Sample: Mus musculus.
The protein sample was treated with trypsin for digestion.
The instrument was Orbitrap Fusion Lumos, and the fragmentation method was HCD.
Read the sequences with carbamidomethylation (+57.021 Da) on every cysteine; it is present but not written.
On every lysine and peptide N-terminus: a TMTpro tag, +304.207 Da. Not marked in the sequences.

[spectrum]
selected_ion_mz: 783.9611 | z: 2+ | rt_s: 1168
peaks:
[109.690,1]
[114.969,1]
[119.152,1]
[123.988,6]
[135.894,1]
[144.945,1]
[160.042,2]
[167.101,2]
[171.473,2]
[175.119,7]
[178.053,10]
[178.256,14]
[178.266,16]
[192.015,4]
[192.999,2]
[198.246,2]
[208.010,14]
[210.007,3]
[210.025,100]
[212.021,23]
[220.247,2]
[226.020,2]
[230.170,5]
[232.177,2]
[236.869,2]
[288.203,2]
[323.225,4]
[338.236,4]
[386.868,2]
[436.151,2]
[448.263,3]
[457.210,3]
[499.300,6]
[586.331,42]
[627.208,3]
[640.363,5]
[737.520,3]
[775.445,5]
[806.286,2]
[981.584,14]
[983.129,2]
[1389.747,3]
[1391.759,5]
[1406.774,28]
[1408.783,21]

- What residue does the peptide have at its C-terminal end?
  R = arginine.

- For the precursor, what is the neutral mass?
  Taking the proton mass 1.00728 off the m/z and then multiplying by 2 gives 1565.908 Da.

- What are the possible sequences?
  KEDSPNLR (prob. 0.98)

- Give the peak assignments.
  m/z 175.119: y1
m/z 288.203: y2
m/z 499.300: y4
m/z 586.331: y5
m/z 640.363: b6^2
m/z 737.520: b1
m/z 775.445: precursor-NH3^2
m/z 981.584: b3

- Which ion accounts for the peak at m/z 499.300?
  m/z 499.300: y4, the last 4 residues (PNLR), charge 1+.

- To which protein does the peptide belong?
  Glutathione S-transferase omega-1 (Gsto1, O09131), residues 136 to 143.